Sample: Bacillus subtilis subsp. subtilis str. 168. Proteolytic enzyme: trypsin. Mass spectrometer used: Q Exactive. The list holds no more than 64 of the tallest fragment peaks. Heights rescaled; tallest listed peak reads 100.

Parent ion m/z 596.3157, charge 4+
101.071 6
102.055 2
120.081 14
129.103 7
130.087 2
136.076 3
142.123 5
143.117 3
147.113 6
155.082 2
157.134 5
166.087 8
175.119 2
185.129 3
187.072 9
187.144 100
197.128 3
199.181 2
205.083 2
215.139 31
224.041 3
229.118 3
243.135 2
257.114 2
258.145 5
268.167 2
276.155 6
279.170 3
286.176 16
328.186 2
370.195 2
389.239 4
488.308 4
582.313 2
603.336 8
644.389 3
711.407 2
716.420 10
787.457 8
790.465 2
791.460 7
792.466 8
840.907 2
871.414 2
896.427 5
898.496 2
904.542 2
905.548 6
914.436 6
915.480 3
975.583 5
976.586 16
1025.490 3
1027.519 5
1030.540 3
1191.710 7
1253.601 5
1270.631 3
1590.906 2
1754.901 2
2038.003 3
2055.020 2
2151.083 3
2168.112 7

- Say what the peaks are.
  187.144 (a2), 215.139 (b2), 286.176 (ITA internal), 716.420 (y6), 603.336 (y5), 787.457 (y7), 2168.112 (y19), 129.103 (y1-H2O), 276.155 (y2), 147.113 (y1), 101.071 (imm. Q), 157.134 (AL-CO internal), 258.145 (y2-H2O), 488.308 (y4), 389.239 (y3), 1030.540 (y9), 197.128 (b2-H2O), 2151.083 (y19-NH3), 2038.003 (y18-NH3), 229.118 (LD internal), 185.129 (AL internal), 130.087 (y1-NH3), 102.055 (imm. E), 2055.020 (y18), 898.496 (y8-NH3), 328.186 (LDV internal), 268.167 (ITA-H2O internal), 243.135 (EL internal)

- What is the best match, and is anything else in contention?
  TIITAEHTKDELDQALDVIEK
Confidence in the match: firm, 99%

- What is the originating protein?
  8-amino-7-oxononanoate synthase 1 (kbl, O31777), residues 364 to 384.

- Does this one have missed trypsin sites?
  Uncut after K9; total 1.